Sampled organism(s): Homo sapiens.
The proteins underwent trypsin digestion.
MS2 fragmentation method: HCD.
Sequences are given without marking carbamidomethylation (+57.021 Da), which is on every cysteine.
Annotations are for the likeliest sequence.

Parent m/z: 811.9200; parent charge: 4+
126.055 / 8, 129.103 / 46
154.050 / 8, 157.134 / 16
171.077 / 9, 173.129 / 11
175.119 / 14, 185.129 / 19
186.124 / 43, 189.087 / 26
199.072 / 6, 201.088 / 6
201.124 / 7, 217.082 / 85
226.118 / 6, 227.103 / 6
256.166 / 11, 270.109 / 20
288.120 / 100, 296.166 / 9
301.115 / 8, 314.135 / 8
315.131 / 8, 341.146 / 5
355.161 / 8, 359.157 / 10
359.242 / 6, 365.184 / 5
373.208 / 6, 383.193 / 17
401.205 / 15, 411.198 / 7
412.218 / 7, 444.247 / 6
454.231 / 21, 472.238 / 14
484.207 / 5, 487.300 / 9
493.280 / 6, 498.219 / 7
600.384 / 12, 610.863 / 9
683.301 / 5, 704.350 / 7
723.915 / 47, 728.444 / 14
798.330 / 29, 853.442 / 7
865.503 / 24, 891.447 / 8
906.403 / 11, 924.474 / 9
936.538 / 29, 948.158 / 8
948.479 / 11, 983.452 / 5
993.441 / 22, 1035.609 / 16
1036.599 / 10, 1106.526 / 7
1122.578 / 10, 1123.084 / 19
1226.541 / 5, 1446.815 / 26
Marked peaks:
175.119 y1
359.242 y3
487.300 y4
600.384 y5
728.444 y6
865.503 y7
936.538 y8
1035.609 y9
Assignment: [Acetyl]-RPEDQELESLSAIEAELEKVAHQLQALR
Assignment confidence: 90%
Alternative assignments: none close
Modifications: acetylation on the N-terminus; Precursor mass error: -7.0 ppm; Share of listed intensity explained: 13%; Measured neutral mass: 3243.651 Da